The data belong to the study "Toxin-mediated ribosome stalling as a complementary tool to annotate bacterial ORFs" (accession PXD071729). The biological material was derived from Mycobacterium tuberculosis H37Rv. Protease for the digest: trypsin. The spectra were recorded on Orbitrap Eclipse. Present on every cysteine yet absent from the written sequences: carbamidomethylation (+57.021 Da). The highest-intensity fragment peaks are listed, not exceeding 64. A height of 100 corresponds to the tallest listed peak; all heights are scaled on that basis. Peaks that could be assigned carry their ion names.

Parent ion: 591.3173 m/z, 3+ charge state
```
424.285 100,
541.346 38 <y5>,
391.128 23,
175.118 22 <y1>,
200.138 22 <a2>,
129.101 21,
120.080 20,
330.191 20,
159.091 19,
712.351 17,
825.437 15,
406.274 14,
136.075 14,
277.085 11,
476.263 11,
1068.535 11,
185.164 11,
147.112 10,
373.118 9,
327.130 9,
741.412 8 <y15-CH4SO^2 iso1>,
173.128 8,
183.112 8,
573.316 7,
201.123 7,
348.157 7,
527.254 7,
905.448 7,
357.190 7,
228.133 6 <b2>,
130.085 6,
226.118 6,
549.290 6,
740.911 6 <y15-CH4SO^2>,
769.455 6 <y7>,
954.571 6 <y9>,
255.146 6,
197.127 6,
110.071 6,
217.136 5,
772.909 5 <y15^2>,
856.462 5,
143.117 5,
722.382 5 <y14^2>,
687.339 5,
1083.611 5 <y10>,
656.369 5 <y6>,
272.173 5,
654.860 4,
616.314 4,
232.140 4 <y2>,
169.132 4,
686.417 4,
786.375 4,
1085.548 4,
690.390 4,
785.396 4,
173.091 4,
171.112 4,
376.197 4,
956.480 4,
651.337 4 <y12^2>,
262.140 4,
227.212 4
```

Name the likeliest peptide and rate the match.
#1 NLTAAAM[Oxidation]EGKLDPVIGR 0.99

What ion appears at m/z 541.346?
The ion y5 accounts for m/z 541.346: the last 5 residues (PVIGR), charge 1+.

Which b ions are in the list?
b2.

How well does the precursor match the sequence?
The theoretical m/z is 591.3172, which gives an error of +0.1 ppm.

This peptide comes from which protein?
ATP-dependent Clp protease ATP-binding subunit ClpC1 (clpC1, P9WPC9), residues 177 to 193.